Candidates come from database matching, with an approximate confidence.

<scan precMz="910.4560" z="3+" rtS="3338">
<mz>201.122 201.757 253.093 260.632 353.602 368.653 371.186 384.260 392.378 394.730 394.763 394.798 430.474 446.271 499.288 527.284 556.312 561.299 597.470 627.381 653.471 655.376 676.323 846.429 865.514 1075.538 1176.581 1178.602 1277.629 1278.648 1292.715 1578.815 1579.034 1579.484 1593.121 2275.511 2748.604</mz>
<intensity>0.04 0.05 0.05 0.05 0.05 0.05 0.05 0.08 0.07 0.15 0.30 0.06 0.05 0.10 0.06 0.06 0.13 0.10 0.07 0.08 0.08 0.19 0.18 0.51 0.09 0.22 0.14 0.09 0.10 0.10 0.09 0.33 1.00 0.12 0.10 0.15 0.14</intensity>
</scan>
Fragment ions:
446.271 y4+
561.299 y5+
676.323 y6+
846.429 y8+
1075.538 y10+
1176.581 y11+
1277.629 y12+
556.312 b5+
655.376 b6+
865.514 b8+
627.381 a6+
384.260 int(KGVV)
Rank 1: [Carbamidomethyl]-VDKGVVPLAGTDNETTTQGLDDLASR
Estimated confidence: 35%
Competing matches: another sequence or form 65%

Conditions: Species sampled: Schistosoma mansoni. Sample details: material: esophageal fragment of adult worm; time: adult, 45 days after mouse infection. The protease here was trypsin. Recorded on Q Exactive HF.